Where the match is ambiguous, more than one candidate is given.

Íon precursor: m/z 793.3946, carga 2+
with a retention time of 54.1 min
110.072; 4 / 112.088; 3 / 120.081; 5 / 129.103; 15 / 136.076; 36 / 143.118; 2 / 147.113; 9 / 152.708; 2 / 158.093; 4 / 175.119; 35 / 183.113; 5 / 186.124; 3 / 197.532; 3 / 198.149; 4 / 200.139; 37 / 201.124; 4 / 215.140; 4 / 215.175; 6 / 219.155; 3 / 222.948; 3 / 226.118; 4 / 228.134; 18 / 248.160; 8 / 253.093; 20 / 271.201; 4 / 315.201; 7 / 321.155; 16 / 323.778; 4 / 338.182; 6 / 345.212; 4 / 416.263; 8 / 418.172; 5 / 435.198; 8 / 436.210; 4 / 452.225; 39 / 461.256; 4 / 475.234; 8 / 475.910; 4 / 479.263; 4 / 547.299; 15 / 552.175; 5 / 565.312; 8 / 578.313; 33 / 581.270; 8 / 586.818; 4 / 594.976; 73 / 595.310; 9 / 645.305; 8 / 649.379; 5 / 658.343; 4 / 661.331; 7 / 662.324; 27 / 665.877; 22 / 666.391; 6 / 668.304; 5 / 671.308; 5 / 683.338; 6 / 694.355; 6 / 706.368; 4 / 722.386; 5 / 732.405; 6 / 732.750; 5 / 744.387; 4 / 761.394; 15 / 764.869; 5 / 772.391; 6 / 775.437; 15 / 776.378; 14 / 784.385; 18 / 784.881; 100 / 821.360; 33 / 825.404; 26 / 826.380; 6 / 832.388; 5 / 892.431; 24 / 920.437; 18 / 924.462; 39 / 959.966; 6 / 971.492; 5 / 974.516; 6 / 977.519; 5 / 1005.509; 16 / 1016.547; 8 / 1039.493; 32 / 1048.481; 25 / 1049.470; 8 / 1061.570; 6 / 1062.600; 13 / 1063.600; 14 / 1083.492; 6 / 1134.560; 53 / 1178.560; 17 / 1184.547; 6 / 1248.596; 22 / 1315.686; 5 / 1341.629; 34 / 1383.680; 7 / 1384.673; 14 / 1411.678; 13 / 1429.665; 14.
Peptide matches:
#1 NLYRDVMLENYR: confident
Molecular formula: C69H108N20O21S | Calculated monoisotopic mass: 1584.7719 Da | Mass error: +1.8 ppm | Bonds covered: 9 of 11 | Stretches of unproven order: N1-L2, Y3-R4
Fragment ions: 112.09 Imm-R-17; 136.08 Imm-Y; 158.09 y1-17; 175.12 y1; 200.14 a2; 228.13 b2; 321.16 y2-17; 338.18 y2; 435.20 y3-17; 452.23 y3; 547.30 b4; 581.27 y4; 645.31 b5-17; 662.32 b5; 671.31 y10-17^2; 694.36 y5; 761.39 b6; 784.39 prec-18^2; 784.88 prec-17^2; 825.40 y6; 892.43 b7; 924.46 y7; 977.52 a8; 1005.51 b8; 1039.49 y8; 1134.56 b9; 1178.56 y9-17; 1248.60 b10; 1341.63 y10-17; 1383.68 a11; 1411.68 b11

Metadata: Organism(s): Homo sapiens. Sample conditions: strain: U2OS; treatment: untreated; time: 0 h; extract: His10-SUMO-2 conjugate purification (denaturing). Proteolysis was carried out with trypsin. Tandem mass spectra were obtained by HCD.